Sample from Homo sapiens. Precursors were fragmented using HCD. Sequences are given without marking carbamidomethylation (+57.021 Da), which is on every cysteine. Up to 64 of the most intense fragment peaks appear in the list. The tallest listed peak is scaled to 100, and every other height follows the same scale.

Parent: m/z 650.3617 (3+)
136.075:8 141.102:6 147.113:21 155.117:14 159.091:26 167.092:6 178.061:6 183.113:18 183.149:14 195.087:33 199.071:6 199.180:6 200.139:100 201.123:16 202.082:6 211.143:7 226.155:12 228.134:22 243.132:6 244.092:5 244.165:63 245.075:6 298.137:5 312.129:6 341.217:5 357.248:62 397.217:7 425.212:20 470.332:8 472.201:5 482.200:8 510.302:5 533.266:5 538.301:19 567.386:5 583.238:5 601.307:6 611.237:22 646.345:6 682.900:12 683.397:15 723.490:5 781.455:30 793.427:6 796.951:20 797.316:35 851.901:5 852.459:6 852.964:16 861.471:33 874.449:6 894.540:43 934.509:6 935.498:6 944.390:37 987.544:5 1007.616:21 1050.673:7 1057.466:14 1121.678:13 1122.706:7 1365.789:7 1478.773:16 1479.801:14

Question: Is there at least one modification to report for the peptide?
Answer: No, none.

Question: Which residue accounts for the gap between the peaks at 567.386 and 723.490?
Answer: With a residue mass of 156.101, arginine (R) matches the gap of 156.104.

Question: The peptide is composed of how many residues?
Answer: Peptide length = 17 residues.

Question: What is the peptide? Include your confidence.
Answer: NIEDINEADLVRPLLPK
Estimated probability: 0.99

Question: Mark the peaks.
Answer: 147.113 y1 +K; 244.165 y2 +P; 357.248 y3 +L; 470.332 y4 +L; 567.386 y5 +P; 723.490 y6 +R; 1050.673 y9 +DLV; 682.900 y12++ +NEA; 796.951 y14++ +DI; 861.471 y15++ +E; 228.134 b2 +NI; 472.201 b4 +ED; 226.155 y2-H2O; 852.459 y15-H2O++; 852.964 y15-NH3++; 200.139 a2; 683.397 y12++ iso1